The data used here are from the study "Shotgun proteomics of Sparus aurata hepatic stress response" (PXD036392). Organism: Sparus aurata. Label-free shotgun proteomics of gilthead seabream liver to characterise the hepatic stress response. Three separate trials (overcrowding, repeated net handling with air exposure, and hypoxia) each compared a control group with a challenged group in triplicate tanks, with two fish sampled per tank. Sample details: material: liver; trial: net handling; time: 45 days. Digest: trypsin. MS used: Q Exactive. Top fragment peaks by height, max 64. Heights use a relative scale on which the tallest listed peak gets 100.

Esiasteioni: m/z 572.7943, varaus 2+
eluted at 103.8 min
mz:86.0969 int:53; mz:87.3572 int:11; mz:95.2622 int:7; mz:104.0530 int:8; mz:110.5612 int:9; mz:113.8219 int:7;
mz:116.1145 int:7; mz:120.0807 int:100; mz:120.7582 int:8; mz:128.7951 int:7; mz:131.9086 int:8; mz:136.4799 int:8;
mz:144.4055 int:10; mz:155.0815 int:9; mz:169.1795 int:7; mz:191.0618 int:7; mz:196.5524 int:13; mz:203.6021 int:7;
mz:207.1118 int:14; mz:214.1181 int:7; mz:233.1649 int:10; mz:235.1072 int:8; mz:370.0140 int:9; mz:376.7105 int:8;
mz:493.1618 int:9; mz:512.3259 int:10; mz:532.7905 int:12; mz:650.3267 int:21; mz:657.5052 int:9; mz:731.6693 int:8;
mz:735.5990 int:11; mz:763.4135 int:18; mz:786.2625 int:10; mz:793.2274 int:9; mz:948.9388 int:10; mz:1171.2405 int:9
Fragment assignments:
ion	m/z
y5	650.3267
y6 +L	763.4135
b2 +FS	235.1072
a2	207.1118
L/I immonium	86.0969
F immonium	120.0807
Peptide call: FSFLTTC[+57.0215]LR
Match confidence: 0.90
Runners-up: none
Modifications: carbamidomethylation on C7 | Theoretical neutral mass: 1143.5747 Da | Protein match: Pentraxin family member (LOC115566838, A0A671WZA6) | Organism: Sparus aurata | Measured neutral mass: 1143.574 Da